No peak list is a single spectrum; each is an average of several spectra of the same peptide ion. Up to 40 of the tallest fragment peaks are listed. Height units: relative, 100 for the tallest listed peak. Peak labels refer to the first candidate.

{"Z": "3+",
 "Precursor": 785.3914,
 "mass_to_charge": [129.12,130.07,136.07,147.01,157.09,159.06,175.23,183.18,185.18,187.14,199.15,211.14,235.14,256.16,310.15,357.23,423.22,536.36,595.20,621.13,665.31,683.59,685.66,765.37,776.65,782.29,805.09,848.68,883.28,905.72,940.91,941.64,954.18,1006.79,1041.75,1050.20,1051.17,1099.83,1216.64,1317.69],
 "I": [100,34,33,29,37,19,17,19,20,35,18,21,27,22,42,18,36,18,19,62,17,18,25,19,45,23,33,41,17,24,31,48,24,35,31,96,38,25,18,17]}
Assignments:
- a2 or y1-H2O, 129.12
- y19 2+, 1050.20
- y13 2+, 776.65
- y2, 310.15
- y15 2+, 848.68
- b2, 157.09
- y3, 423.22
- y18 2+, 1006.79
- y14 2+, 805.09
- imm Y, 136.07
- y17 2+, 940.91
- y1, 147.01
- y20 2+, 1099.83
- y16 2+, 905.72
- b3, 256.16
- y4, 536.36
- y10, 1216.64
- b10-NH3, 883.28
- y5-H2O or y18-H2O 3+, 665.31
- y11, 1317.69
Candidate peptides:
1. GVVSMANSGPHTNGSQFFILYK	very high, 99%
Elemental formula: C106H160N28O31S; Calculated monoisotopic mass: 2353.1525 Da; Cleavages seen: 14 of 21; Residues whose order the peaks leave open: G1-V2, P10-H11, N13-F18

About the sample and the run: Sample organism: Zea mays. Precursor fragmentation: HCD. Expect fragment mass errors of up to 0.5 m/z.